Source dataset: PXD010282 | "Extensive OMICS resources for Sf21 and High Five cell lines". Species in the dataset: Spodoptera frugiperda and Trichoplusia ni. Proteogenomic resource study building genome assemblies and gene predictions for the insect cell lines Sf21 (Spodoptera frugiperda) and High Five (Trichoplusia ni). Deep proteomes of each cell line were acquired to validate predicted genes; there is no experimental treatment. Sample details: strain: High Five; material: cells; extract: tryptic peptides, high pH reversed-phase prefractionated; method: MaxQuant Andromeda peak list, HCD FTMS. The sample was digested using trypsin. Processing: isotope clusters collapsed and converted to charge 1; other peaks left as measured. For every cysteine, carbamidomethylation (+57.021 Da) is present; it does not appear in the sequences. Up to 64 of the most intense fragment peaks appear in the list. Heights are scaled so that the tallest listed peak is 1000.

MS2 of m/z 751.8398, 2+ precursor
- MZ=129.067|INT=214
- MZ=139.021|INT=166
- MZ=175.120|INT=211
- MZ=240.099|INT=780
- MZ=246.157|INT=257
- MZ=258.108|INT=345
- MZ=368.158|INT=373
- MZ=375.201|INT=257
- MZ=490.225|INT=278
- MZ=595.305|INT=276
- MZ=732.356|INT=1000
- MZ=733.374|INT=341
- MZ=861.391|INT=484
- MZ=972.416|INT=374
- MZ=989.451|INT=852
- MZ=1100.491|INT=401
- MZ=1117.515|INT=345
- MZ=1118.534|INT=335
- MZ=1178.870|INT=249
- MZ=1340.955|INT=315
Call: EQQQQELEDEAR
Assignment confidence: very strong
Chemical formula: C59H95N19O27
Precursor error: +0.4 ppm
Explained intensity: 76%
Cleavages seen: 9 of 11
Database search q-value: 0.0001
Protein: Tubulin-folding cofactor B (LOC113505820, A0A7E5WUE3)
Protein's organism: Trichoplusia ni
Precursor neutral mass: 1501.665 Da
Order taken from the database: E1-Q2, L7-E8
What each peak is:
- MZ=129.067|INT=214 [unassigned]
- MZ=139.021|INT=166 [unassigned]
- MZ=175.120|INT=211 [y1]
- MZ=240.099|INT=780 [b2-H2O]
- MZ=246.157|INT=257 [y2]
- MZ=258.108|INT=345 [b2]
- MZ=368.158|INT=373 [b3-H2O]
- MZ=375.201|INT=257 [y3]
- MZ=490.225|INT=278 [y4]
- MZ=595.305|INT=276 [unassigned]
- MZ=732.356|INT=1000 [y6]
- MZ=733.374|INT=341 [unassigned]
- MZ=861.391|INT=484 [y7]
- MZ=972.416|INT=374 [y8-NH3]
- MZ=989.451|INT=852 [y8]
- MZ=1100.491|INT=401 [y9-NH3]
- MZ=1117.515|INT=345 [y9]
- MZ=1118.534|INT=335 [unassigned]
- MZ=1178.870|INT=249 [unassigned]
- MZ=1340.955|INT=315 [unassigned]